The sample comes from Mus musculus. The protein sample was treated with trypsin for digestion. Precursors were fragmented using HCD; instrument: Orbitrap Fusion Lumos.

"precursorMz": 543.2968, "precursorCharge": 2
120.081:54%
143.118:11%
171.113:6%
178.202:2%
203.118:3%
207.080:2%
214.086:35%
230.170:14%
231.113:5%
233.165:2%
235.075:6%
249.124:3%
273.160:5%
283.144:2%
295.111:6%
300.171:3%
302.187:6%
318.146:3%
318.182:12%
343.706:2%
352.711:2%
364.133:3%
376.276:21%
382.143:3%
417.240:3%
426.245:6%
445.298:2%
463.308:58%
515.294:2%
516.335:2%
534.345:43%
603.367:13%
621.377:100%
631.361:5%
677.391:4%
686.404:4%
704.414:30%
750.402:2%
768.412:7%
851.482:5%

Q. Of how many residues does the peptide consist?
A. Residues: 8.

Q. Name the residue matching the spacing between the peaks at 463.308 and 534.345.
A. Measured gap 71.037 versus residue mass 71.037: a match to alanine (A).

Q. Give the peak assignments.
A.
y1: 376.276
y2: 463.308
y3: 534.345
y4: 621.377
y5: 768.412
b2: 171.113
b3: 318.182
y2-H2O: 445.298
y3-H2O: 516.335
y4-H2O: 603.367
y4-H2O^2+: 302.187
y5-CH4SO: 704.414
y5-H2O: 750.402
y6-CH4SO: 851.482
b3-H2O: 300.171
a2: 143.118
int. M[Oxidation]S-CO: 207.080
int. M[Oxidation]S: 235.075
int. FM[Oxidation]: 295.111
int. FM[Oxidation]S-H2O: 364.133
int. FM[Oxidation]S: 382.143
immonium F: 120.081
cleaved tag: 230.170

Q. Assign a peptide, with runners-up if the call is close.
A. GLFM[Oxidation]SASK[TMT6plex]
Reliability: secure, 99%
Other candidates: none

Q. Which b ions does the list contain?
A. b2 and b3.

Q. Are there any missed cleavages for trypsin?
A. The peptide contains none.

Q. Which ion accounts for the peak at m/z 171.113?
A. The identity of the m/z 171.113 peak is b2: the first 2 residues (GL), charge 1+.

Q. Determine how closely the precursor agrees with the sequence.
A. The computed m/z is 543.2968; the error is therefore +0.1 ppm.